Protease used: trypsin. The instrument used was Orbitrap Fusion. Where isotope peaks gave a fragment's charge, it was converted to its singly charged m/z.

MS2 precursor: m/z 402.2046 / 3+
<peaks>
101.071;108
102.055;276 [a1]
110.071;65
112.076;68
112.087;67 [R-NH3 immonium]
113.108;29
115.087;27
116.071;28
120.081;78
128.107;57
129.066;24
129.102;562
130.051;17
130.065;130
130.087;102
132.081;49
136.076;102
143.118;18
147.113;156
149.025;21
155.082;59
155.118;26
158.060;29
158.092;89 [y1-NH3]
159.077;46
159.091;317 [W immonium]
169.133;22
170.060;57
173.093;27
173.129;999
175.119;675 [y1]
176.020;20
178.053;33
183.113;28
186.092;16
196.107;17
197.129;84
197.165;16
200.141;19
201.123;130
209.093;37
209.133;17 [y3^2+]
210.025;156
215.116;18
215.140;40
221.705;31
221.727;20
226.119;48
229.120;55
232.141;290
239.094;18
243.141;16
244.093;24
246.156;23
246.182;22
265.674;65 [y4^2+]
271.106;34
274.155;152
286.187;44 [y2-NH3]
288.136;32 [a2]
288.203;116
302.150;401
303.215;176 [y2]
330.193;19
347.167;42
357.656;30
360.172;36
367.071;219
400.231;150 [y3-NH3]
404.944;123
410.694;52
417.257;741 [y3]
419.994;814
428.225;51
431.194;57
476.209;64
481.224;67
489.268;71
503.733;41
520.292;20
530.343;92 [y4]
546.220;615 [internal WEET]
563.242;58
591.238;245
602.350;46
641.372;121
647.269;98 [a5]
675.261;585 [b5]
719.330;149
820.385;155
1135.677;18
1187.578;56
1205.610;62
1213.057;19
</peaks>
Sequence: EWEETINKR
Probability: 0.85
Mods: none
Elemental formula: C52H81N15O18
Theoretical neutral mass: 1203.5884 Da
Intensity explained: 35%
Cleavages seen: 4 of 8
Cleavage: one end was not made by the enzyme